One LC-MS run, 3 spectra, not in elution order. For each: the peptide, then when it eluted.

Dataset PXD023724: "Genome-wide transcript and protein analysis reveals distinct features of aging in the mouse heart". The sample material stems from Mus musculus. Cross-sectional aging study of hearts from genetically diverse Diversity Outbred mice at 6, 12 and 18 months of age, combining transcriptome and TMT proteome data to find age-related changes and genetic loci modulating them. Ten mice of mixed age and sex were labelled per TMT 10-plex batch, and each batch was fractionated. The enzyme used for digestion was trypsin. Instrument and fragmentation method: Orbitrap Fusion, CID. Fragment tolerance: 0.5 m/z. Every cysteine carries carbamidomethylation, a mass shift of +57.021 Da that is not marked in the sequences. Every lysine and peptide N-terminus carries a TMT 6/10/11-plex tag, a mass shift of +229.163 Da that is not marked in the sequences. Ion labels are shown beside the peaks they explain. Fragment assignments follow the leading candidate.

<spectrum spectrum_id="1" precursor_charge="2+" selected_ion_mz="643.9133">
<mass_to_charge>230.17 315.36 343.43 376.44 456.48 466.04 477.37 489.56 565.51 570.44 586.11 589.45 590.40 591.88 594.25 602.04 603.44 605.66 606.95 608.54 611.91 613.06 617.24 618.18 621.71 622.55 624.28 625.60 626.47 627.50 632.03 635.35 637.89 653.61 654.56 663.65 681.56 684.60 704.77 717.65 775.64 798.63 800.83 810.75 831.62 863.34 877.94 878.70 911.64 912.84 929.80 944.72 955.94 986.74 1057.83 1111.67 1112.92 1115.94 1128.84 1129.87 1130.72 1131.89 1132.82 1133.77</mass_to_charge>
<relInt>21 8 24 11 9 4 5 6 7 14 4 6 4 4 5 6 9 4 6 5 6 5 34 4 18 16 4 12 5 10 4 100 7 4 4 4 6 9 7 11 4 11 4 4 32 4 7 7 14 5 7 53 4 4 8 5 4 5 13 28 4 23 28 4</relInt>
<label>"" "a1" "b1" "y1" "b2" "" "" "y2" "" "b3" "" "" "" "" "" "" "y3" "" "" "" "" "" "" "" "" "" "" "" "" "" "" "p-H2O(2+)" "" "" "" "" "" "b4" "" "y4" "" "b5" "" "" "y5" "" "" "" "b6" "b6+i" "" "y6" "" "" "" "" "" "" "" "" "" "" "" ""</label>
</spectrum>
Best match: IINNNLK [99%]
Eluted at 58.8 min

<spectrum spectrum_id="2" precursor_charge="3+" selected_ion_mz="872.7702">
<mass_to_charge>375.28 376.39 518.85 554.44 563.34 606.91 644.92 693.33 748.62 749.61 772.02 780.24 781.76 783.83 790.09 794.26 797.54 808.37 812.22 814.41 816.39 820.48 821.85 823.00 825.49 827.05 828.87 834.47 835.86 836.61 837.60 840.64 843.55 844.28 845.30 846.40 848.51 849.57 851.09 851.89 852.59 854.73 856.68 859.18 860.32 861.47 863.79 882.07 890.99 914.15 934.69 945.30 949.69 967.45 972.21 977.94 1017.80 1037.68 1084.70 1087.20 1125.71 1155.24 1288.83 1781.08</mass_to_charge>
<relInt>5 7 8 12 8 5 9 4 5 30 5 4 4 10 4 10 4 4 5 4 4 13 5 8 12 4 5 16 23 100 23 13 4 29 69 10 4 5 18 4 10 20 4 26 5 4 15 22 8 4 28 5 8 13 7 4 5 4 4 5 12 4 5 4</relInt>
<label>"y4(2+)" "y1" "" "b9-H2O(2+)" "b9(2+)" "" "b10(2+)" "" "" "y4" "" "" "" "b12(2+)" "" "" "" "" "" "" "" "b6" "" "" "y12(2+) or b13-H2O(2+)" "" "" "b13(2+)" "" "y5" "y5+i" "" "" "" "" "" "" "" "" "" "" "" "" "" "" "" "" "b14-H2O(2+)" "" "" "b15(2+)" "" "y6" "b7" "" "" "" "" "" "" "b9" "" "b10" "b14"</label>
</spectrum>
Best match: AAGYDLFSAYDYTISPM[Oxidation]EK [99%]
Eluted at 137.7 min

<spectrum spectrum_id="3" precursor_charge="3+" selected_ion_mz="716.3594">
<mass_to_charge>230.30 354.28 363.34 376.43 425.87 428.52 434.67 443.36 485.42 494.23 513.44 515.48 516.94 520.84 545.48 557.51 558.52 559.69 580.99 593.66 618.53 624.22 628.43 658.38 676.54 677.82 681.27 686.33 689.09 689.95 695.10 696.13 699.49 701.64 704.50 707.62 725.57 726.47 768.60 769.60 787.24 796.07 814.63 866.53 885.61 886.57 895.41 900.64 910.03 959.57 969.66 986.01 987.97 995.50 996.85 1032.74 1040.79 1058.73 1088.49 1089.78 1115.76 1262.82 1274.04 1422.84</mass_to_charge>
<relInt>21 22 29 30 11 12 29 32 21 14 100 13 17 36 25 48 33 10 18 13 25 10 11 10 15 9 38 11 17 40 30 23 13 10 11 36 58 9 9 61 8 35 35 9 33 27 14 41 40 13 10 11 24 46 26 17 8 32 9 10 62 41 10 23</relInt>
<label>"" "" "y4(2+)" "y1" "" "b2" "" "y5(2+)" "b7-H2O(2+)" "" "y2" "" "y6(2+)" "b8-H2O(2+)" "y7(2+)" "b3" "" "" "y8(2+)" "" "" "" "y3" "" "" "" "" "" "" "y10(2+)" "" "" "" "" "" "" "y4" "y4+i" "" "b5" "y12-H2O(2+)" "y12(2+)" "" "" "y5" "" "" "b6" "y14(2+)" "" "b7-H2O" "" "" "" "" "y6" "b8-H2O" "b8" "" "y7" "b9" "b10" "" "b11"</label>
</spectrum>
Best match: VVEPDMSAGFCPDHK [99%]
Eluted at 72.0 min